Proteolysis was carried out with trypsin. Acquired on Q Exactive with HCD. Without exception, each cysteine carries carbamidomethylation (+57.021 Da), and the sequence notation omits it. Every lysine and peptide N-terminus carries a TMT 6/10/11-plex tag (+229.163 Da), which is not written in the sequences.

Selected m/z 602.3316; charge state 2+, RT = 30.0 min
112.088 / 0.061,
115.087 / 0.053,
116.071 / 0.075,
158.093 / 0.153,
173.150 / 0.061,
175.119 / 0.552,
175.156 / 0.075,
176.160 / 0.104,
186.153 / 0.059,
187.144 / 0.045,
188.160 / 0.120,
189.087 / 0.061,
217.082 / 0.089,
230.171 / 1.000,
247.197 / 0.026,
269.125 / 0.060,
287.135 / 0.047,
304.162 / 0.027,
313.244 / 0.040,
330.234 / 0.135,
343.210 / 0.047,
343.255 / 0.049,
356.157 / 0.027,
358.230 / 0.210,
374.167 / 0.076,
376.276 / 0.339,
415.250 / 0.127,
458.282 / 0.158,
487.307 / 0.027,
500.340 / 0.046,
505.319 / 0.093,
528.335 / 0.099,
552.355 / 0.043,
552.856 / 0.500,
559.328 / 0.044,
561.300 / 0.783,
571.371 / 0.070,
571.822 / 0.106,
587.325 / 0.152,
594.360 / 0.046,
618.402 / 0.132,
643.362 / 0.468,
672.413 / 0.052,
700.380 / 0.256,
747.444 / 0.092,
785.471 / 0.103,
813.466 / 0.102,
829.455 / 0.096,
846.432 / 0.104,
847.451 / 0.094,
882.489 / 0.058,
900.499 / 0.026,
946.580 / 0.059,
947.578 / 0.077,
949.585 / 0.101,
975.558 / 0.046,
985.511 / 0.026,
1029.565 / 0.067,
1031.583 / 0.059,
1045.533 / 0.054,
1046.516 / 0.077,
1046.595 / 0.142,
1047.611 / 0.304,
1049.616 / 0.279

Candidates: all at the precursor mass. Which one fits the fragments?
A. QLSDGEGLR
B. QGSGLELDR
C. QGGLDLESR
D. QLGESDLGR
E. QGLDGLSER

E fits best. Match counts for b and y ions: 3 for A, 4 for B, 6 for C, 4 for D and 11 for E.

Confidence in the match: 0.99
Annotation: 175.119 y1+; 304.162 y2+; 561.300 y5+; 846.432 y8+; 358.230 b1+; 415.250 b2+; 528.335 b3+; 643.362 b4+; 700.380 b5+; 813.466 b6+; 900.499 b7+; 158.093 y1-NH3+; 287.135 y2-NH3+; 374.167 y3-NH3+; 882.489 b7-H2O+; 330.234 a1+; 500.340 a3+; 785.471 a6+; 112.088 imm. R-NH3; 230.171 whole tag